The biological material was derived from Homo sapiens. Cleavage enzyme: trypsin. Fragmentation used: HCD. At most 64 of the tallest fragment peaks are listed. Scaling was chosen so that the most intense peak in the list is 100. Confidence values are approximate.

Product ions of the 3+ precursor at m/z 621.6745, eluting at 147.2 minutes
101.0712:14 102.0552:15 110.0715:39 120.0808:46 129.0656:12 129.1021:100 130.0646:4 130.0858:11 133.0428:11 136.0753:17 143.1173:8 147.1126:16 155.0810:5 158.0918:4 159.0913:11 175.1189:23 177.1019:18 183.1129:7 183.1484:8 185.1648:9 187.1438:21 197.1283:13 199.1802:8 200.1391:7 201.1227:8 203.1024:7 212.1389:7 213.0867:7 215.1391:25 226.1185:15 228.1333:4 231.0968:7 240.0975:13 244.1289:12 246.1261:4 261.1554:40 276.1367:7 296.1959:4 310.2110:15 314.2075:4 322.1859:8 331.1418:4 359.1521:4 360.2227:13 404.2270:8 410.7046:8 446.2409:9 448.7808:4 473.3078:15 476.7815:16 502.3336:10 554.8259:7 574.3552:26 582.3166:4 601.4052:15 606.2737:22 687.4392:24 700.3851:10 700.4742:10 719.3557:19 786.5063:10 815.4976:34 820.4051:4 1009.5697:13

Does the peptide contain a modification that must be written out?
Yes, the peptide has oxidation on M1 and carbamidomethylation on C5.

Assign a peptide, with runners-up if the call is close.
M[Oxidation]KVAC[Carbamidomethyl]ITEQVLTLVNK (0.99)

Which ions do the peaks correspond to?
y1-H2O at 129.1021 | y2 at 261.1554 | y5 at 574.3552 | y6 at 687.4392 | b5 at 606.2737 | b6 at 719.3557 | y1 at 147.1126 | y4 at 473.3078 | imm(E) at 102.0552 | imm(Q) at 101.0712 | y3 at 360.2227 | y2-NH3 at 244.1289 | y1-NH3 at 130.0858 | imm(C(cam)) at 133.0428 | y12-H2O 2+ at 700.3851 | y7 at 786.5063 | b4 at 446.2409 | b7 2+ at 410.7046 | b2 at 276.1367 | b2-CH4SO at 212.1389 | VLT internal at 314.2075 | VAC[Carbamidomethyl] internal at 331.1418 | y8-H2O 2+ at 448.7808 | b7 at 820.4051 | VLT-H2O internal at 296.1959

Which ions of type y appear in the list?
y1, y2, y3, y4, y5, y6 and y7.

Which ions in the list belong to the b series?
b2, b4, b5, b6 and b7.

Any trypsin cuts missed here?
1 found, after K2.